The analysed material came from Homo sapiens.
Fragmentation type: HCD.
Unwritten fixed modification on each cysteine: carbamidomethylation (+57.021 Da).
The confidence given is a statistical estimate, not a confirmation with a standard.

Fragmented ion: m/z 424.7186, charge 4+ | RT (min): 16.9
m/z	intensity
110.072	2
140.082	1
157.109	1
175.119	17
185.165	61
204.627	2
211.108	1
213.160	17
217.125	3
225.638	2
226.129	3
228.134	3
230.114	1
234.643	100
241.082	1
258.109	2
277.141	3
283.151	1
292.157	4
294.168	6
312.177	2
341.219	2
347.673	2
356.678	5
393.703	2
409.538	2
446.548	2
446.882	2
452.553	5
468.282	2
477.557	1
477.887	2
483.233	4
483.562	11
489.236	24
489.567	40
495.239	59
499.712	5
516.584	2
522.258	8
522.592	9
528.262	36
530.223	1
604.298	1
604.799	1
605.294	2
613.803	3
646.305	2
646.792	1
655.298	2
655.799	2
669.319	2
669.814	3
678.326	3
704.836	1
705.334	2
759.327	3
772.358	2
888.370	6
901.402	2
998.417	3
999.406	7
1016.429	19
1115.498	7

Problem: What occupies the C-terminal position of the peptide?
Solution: R, that is, arginine.

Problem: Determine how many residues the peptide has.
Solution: 13 residues long.

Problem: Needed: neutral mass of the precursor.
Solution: 1694.845 Da, from (m/z − 1.00728) × 4.

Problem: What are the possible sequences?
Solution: IVQETQREEDHRR
P(correct): 99%
Also possible: none in contention

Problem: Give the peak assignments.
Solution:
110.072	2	imm(H)
140.082	1	n/a
157.109	1	y1-18
175.119	17	y1
185.165	61	a2
204.627	2	n/a
211.108	1	n/a
213.160	17	b2
217.125	3	n/a
225.638	2	n/a
226.129	3	y3-17(2+)
228.134	3	int. VQ
230.114	1	int. TQ
234.643	100	y3(2+)
241.082	1	n/a
258.109	2	int. QE
277.141	3	n/a
283.151	1	y4-18(2+)
292.157	4	y4(2+)
294.168	6	int. HR
312.177	2	n/a
341.219	2	b3
347.673	2	y5-18(2+)
356.678	5	y5(2+)
393.703	2	n/a
409.538	2	y9(3+)
446.548	2	n/a
446.882	2	n/a
452.553	5	y10(3+)
468.282	2	y3
477.557	1	n/a
477.887	2	n/a
483.233	4	n/a
483.562	11	n/a
489.236	24	n/a
489.567	40	n/a
495.239	59	y11(3+)
499.712	5	n/a
516.584	2	n/a
522.258	8	n/a
522.592	9	n/a
528.262	36	y12(3+)
530.223	1	int. REED
604.298	1	n/a
604.799	1	y9-18(2+)
605.294	2	y9-17(2+)
613.803	3	y9(2+)
646.305	2	n/a
646.792	1	n/a
655.298	2	n/a
655.799	2	n/a
669.319	2	y10-18(2+)
669.814	3	y10-17(2+)
678.326	3	y10(2+)
704.836	1	n/a
705.334	2	n/a
759.327	3	n/a
772.358	2	n/a
888.370	6	n/a
901.402	2	n/a
998.417	3	n/a
999.406	7	n/a
1016.429	19	n/a
1115.498	7	n/a

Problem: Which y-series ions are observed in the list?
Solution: y1, y3, y4, y5, y9, y10, y11 and y12.

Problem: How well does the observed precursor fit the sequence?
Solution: By calculation the m/z is 424.7185, which means an error of +0.3 ppm.